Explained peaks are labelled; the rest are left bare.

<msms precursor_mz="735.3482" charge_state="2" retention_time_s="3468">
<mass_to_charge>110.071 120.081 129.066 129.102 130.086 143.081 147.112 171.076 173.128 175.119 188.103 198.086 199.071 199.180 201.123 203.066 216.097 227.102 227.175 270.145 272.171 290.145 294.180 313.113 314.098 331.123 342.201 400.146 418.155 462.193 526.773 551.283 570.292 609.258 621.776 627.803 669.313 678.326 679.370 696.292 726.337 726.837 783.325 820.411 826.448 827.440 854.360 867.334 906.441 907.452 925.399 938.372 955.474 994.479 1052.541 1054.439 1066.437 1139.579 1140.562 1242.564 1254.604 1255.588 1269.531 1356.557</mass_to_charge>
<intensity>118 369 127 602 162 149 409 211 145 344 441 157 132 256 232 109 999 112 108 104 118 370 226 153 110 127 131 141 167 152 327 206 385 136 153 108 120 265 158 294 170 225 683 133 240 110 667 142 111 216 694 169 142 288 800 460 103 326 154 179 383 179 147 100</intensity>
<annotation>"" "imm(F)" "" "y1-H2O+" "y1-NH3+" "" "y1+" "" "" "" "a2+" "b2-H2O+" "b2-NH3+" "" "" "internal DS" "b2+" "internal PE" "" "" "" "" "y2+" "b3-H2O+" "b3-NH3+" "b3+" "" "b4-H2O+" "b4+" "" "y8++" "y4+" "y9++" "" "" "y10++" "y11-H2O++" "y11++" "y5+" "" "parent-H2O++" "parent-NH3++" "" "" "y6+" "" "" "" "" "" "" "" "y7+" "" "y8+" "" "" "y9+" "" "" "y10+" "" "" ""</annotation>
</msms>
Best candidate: NTDSPEFKEQFK, 99%
Modified residues: none
Precursor error: -1.1 ppm
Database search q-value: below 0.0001
Order taken from the database: E9-Q10
Looks chimeric with: IHQDSESGDELSSSSTEQIR (3+, m/z 735.67): y1+ 175.119, y7+ 820.411, b8+ 854.360, y8+ 907.452, y9+ 994.479

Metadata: Species listed for the study: Homo sapiens and Mus musculus. Digest: trypsin. The mass spectrometer used for acquisition was Q Exactive.